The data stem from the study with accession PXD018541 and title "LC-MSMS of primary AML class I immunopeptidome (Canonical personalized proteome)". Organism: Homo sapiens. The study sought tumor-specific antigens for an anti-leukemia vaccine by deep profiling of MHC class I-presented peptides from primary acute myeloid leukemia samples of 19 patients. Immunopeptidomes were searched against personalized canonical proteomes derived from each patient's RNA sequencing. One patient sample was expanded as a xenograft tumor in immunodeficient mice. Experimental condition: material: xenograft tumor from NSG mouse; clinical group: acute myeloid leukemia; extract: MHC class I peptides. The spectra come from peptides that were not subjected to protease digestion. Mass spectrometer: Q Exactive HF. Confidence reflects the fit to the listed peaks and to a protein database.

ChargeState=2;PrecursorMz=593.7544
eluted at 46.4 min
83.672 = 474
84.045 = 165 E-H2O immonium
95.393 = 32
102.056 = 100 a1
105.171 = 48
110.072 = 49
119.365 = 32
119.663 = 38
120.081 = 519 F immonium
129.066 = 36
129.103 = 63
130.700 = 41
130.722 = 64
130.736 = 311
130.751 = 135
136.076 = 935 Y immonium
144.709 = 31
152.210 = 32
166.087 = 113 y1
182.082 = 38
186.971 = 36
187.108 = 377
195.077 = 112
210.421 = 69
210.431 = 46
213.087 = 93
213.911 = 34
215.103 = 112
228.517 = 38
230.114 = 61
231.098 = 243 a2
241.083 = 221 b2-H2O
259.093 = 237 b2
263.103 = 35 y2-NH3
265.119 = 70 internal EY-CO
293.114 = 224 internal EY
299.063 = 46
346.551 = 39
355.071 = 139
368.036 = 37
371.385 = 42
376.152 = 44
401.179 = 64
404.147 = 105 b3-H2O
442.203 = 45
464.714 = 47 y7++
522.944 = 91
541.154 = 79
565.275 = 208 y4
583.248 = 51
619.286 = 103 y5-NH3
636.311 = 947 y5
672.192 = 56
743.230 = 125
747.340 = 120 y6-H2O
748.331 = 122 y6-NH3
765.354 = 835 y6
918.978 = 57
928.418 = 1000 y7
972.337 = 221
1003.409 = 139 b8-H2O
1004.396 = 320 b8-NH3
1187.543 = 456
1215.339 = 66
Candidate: EEYEARENF
Confidence: very high, 99%
Modified residues: none
Molecular formula: C51H71N13O20
Mass error: +0.3 ppm
Intensity explained: 63%
Neutral mass: 1185.494 Da
Order not fixed by the main ion series: R6-N8